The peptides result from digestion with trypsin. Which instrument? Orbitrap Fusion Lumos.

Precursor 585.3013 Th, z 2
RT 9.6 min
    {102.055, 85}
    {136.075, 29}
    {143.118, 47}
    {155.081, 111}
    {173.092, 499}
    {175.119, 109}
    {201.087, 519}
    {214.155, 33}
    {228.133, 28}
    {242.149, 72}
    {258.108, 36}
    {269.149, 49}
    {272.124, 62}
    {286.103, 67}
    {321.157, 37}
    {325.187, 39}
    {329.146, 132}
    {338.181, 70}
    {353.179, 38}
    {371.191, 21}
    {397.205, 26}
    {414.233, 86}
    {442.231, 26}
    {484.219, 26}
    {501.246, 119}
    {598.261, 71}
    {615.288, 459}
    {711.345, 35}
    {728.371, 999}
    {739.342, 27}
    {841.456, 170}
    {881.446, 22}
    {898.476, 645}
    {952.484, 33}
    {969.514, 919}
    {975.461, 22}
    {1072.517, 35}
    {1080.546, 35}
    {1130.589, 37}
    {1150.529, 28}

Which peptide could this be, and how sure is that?
AEAGILNYYR - 99%

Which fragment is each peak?
y1 175.119, y2 338.181, y3 501.246, y4 615.288, y5 728.371, y6 841.456, y7 898.476, y8 969.514, b2 201.087, b3 272.124, b4 329.146, b5 442.231, y2-NH3 321.157, y3-NH3 484.219, y4-NH3 598.261, y5-NH3 711.345, y7-NH3 881.446, y8-NH3 952.484, y9-H2O 1080.546, a2 173.092, a5 414.233, internal LN 228.133, internal AGI 242.149, internal EAG 258.108, internal EAGI 371.191, imm. E 102.055, imm. Y 136.075

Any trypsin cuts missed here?
None.

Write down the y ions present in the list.
y1, y2, y3, y4, y5, y6, y7 and y8.

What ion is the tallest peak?
m/z: 728.371 | Ion: y5 | Description: the last 5 residues (LNYYR), charge 1+

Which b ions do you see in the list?
b2, b3, b4 and b5.